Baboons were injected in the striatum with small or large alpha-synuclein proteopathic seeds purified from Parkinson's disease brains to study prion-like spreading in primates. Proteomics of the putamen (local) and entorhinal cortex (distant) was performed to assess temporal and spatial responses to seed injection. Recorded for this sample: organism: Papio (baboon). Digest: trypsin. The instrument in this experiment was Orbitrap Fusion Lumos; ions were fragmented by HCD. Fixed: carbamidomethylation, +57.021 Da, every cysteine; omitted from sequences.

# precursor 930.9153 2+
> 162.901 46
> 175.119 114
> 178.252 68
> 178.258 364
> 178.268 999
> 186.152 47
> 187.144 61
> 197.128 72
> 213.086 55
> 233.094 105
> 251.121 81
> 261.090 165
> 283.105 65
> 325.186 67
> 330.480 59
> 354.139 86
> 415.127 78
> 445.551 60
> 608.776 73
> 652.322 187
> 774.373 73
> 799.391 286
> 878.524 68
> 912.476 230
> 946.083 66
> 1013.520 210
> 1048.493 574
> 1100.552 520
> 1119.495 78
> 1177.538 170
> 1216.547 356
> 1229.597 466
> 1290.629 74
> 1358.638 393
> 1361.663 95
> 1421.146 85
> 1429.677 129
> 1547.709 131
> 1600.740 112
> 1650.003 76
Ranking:
  MEGNAEESTLFCFAVR, secure, 99%
Modifications: only the fixed ones; Share of listed intensity explained: 43%; Protein match: Clathrin heavy chain (CLTC, A0A096P4W8); Position in protein: 210-225; Observed mass: 1859.816 Da; Stretches of unproven order: M1-E2, G3-N4, C12-V15
Peak identities:
y1 175.119
a2 233.094
b2 261.090
b4-NH3 415.127
y5 652.322
y6 799.391
y7 912.476
y8 1013.520
y9 1100.552
y10 1229.597
y11 1358.638
y12 1429.677
y14 1600.740